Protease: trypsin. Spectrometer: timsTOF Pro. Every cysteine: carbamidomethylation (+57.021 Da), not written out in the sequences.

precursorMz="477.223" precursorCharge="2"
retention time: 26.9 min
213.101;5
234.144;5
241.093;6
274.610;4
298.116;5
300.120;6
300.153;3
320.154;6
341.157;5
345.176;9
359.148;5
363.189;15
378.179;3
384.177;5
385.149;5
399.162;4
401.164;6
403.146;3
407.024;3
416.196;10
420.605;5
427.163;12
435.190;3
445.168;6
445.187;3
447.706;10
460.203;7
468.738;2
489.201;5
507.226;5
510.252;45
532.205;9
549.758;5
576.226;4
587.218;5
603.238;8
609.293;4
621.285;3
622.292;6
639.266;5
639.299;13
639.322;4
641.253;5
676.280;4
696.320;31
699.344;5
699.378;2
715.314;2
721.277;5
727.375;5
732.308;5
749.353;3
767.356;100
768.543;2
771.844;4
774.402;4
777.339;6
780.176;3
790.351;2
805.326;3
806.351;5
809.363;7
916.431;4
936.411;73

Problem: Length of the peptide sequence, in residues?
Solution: Residues: 8.

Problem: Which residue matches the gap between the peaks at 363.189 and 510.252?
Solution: Delta = 147.063; match: phenylalanine (F) (residue mass 147.068).

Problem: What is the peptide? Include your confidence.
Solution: WAGEFESK, secure

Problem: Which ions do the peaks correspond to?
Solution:
234.144: y2
320.154: y5^2
345.176: y3-H2O
363.189: y3
384.177: y7^2
510.252: y4
621.285: y5-H2O
639.299: y5
696.320: y6
749.353: y7-H2O
767.356: y7